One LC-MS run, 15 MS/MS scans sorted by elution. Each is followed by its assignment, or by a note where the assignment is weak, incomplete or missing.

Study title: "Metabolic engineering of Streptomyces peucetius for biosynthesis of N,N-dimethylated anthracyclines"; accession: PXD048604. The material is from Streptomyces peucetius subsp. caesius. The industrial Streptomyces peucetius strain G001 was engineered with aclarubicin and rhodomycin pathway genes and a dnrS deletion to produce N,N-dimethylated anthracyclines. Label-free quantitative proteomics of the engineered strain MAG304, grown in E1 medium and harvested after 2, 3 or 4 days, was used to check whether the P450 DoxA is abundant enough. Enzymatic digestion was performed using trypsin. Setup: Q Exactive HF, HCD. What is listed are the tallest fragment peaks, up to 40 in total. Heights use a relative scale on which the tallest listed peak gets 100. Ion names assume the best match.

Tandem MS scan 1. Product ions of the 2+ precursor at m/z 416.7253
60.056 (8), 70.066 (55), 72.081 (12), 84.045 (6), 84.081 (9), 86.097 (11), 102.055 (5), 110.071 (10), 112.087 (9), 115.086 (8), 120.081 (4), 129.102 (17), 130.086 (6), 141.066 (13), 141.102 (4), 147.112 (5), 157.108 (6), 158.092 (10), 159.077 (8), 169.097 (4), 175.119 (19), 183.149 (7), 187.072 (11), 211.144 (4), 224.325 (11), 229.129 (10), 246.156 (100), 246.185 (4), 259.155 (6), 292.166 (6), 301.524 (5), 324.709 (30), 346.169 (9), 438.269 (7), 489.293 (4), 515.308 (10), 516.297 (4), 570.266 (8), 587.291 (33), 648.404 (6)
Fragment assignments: y2 = 246.156, Imm-P = 70.066, b5 = 587.291, y1 = 175.119, DA internal = 187.072, y1-NH3 = 158.092, y2-NH3 = 229.129, Imm-R-NH3 = 112.087, b5-NH3 = 570.266, DA-CO internal = 159.077, y1-H2O = 157.108, AP internal = 169.097, Imm-F = 120.081, AP-CO internal = 141.102
First choice: RFAPDAR (35%)
Measured neutral mass: 831.436 Da

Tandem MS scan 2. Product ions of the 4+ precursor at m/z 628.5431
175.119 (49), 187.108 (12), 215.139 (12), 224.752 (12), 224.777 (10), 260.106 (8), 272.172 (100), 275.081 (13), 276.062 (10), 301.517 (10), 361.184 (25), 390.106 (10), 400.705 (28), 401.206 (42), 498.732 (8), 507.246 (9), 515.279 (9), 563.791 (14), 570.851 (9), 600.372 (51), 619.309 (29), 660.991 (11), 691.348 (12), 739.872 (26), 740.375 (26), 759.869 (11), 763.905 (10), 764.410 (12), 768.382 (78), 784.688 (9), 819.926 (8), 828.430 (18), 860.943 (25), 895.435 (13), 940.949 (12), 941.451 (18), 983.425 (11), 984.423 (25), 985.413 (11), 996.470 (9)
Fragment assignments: y14 2+ = 768.382, y1 = 175.119, y13 2+ 13C = 740.375, y13 2+ = 739.872, y16 2+ = 860.943, y17 2+ 13C = 941.451, y12 2+ = 691.348, y17 2+ = 940.949, y14-NH3 2+ = 759.869, NC[Carbamidomethyl]D internal = 390.106
First choice: AANC[Carbamidomethyl]DVC[Carbamidomethyl]GKGPGFGNNISHSHRR (90%)
Calculated mass: 2510.1404 Da | Cleavages seen: 6 of 22 | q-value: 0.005 | Measured neutral mass: 2510.143 Da

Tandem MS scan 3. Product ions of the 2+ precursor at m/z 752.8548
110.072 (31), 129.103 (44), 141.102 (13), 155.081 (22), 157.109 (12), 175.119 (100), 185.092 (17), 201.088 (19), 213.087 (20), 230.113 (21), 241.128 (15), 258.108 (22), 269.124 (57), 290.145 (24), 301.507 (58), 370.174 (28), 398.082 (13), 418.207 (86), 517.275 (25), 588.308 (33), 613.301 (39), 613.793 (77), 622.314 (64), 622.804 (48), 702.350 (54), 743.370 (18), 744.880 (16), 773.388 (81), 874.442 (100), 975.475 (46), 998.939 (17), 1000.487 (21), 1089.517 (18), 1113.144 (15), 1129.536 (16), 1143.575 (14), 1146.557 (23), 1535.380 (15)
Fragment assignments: none
First choice: not identified
Measured neutral mass: 1503.695 Da

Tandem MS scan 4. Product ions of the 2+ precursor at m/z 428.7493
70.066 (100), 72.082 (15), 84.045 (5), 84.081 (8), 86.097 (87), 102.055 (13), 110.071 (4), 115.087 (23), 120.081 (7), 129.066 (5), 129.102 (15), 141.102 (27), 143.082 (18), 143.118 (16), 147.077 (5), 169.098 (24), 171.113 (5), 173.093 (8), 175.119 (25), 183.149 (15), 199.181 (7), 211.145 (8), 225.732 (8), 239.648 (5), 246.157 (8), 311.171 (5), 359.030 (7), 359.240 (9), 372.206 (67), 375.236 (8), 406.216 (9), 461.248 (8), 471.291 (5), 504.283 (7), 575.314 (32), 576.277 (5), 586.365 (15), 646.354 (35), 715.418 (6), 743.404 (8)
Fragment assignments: Imm-P = 70.066, Imm-L/I = 86.097, y7 2+ = 372.206, y6 = 646.354, y5 = 575.314, PA-CO internal = 141.102, y1 = 175.119, PA internal = 169.098, AA-CO internal = 115.087, AA internal = 143.082, a2 = 183.149, Imm-E = 102.055, y7 = 743.404, b2 = 211.145, y3 = 375.236, y4 = 504.283, Imm-E-H2O = 84.045
First choice: LPAAESLR (85%); else LPAALSER (10%)
Different peptides fit this precursor.
Calculated mass: 855.4814 Da | Cleavages seen: 6 of 7 | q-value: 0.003 | Measured neutral mass: 855.484 Da

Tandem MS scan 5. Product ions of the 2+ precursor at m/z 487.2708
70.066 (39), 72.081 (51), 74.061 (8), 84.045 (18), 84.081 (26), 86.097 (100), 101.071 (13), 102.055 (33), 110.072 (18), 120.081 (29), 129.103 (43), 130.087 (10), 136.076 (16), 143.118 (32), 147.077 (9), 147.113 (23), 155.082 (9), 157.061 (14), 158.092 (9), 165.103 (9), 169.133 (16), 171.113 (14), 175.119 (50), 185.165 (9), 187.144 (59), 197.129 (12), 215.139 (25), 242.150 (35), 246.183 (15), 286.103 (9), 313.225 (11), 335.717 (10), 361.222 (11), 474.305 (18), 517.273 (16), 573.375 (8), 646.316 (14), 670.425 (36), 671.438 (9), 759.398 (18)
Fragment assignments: Imm-L/I = 86.097, a2 = 187.144, y1 = 175.119, Imm-E = 102.055, b2 = 215.139, y7 = 759.398, Imm-E-H2O = 84.045, y5 = 517.273, y6 = 646.316, b2-H2O = 197.129, y1-NH3 = 158.092, a1 = 74.061
First choice: TLLEAEAAR (80%)
Measured neutral mass: 972.527 Da

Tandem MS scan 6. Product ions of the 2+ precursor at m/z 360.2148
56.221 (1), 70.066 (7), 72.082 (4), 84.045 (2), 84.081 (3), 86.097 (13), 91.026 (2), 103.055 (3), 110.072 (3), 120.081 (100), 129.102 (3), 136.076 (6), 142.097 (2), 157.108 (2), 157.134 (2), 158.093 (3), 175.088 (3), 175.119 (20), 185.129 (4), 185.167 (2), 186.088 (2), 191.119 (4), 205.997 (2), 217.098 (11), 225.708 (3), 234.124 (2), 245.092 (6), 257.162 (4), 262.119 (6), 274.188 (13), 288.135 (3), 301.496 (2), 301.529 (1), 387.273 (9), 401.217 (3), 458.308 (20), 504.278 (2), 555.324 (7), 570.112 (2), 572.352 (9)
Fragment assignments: Imm-F = 120.081, y1 = 175.119, y4 = 458.308, Imm-L/I = 86.097, y2 = 274.188, y3 = 387.273, b3 = 262.119, y2-NH3 = 257.162, AL internal = 185.129, Imm-V = 72.082, y1-NH3 = 158.093, AL-CO internal = 157.134, a3 = 234.124, y1-H2O = 157.108
First choice: GGFALVR (55%)
Measured neutral mass: 718.415 Da

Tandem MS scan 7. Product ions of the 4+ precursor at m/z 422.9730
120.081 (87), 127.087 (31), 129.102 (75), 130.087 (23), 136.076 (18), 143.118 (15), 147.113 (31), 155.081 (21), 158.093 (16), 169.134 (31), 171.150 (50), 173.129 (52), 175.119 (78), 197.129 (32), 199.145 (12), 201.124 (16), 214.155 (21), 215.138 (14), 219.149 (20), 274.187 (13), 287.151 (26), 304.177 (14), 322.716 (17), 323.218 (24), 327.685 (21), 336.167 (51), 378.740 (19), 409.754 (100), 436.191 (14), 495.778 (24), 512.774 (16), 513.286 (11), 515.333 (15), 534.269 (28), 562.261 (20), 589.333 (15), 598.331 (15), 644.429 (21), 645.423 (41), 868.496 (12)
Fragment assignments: none
First choice: no confident match
Measured neutral mass: 1687.863 Da

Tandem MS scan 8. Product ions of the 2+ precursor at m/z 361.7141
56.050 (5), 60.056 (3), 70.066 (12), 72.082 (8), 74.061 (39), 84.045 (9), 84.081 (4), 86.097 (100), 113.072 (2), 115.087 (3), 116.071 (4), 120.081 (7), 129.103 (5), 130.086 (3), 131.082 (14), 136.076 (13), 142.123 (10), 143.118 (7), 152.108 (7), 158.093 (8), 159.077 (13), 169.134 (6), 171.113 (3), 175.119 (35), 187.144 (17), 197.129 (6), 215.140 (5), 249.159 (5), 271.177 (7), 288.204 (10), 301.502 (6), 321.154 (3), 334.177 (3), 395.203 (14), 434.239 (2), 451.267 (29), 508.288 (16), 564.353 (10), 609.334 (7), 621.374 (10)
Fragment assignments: none
First choice: unassigned
Measured neutral mass: 721.414 Da

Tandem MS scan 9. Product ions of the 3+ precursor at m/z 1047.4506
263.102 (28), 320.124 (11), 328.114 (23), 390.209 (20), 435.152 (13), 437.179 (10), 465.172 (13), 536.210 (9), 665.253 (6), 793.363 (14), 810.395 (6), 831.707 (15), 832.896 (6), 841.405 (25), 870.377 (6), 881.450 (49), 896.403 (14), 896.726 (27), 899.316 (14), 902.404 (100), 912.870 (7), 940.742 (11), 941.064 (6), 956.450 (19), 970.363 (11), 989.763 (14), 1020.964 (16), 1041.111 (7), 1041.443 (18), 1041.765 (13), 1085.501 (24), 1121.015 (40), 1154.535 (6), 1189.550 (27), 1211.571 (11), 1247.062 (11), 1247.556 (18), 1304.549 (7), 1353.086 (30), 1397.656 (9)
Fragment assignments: none
First choice: no reliable match
Measured neutral mass: 3139.330 Da

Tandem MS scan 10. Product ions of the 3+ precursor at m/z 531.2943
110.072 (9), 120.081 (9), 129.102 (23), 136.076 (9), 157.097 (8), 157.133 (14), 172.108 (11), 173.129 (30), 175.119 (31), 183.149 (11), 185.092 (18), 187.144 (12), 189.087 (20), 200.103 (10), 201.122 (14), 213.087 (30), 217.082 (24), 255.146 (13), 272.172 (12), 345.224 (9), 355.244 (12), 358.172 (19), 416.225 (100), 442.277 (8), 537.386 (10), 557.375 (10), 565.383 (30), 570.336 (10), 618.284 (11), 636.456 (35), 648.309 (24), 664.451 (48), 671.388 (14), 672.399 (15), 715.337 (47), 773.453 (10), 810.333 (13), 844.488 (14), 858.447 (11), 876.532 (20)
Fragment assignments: none
First choice: unidentified
Measured neutral mass: 1590.861 Da

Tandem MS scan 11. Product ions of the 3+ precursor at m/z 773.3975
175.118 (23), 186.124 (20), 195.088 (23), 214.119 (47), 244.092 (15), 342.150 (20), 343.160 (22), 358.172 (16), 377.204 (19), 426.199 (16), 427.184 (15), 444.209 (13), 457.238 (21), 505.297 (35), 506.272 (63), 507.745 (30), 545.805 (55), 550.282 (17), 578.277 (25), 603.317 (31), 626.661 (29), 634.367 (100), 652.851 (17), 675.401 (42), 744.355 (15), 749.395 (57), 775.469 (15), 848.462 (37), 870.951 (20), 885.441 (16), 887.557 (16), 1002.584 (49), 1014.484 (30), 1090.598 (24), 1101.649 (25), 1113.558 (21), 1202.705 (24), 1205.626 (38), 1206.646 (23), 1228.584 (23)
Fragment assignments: none
First choice: unknown
Measured neutral mass: 2317.171 Da
A peptide near this m/z would explain some peaks: VNETVDIVGIKTEK (2+), giving b2 = 214.119, b3 = 343.160, y3 = 377.204, b4 = 444.209, y4 = 505.297, y6 = 675.401, y8 = 887.557, y9 = 1002.584, y10 = 1101.649, y11 = 1202.705

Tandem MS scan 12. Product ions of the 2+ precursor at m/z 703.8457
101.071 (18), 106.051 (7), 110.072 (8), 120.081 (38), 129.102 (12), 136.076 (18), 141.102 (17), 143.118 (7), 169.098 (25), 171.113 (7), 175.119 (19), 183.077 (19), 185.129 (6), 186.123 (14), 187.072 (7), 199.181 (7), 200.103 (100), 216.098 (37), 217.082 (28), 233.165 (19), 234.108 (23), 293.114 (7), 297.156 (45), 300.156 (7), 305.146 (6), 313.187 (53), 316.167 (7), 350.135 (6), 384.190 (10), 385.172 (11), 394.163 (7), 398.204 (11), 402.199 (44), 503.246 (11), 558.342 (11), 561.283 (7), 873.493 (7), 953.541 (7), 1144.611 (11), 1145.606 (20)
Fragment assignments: none
First choice: unassigned
Measured neutral mass: 1405.677 Da

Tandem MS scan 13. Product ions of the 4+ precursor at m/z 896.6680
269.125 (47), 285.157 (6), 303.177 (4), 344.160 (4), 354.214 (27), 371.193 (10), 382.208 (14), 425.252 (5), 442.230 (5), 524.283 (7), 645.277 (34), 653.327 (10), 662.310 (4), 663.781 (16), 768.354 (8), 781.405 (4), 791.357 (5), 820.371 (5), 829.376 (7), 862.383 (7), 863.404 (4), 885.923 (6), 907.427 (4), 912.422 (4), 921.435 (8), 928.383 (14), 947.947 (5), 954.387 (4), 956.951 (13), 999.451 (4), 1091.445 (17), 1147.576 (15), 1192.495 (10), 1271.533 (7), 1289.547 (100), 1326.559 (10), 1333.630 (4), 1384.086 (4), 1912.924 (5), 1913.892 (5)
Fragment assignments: none
First choice: unknown
Measured neutral mass: 3582.643 Da

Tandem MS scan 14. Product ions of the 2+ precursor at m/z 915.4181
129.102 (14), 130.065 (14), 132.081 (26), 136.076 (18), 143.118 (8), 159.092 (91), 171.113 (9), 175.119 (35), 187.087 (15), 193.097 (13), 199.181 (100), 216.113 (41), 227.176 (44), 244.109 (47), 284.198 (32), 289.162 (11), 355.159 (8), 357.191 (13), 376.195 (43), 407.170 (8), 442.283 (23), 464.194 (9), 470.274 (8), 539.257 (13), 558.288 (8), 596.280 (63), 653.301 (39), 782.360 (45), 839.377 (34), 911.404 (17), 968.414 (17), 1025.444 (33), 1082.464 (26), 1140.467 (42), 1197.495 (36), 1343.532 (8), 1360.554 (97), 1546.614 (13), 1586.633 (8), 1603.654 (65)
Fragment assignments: none
First choice: unidentified
Measured neutral mass: 1828.822 Da

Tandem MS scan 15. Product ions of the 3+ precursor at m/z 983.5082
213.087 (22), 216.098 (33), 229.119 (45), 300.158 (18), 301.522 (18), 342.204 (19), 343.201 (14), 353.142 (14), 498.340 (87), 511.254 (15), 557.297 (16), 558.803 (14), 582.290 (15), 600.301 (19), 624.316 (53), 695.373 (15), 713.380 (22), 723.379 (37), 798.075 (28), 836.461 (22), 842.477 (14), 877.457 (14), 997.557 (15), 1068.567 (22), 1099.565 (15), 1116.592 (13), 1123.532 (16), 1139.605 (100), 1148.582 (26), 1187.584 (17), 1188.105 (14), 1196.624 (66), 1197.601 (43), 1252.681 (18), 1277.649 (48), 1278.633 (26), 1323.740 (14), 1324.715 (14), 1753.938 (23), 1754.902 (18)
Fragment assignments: none
First choice: no confident match
Measured neutral mass: 2947.503 Da
A peptide near this m/z would explain some peaks: LADALSAALPEAGTADPLLR (2+), giving b3 = 300.158, y4 = 498.340, b8 = 713.380, y8 = 842.477, y11 = 1139.605, y12 = 1252.681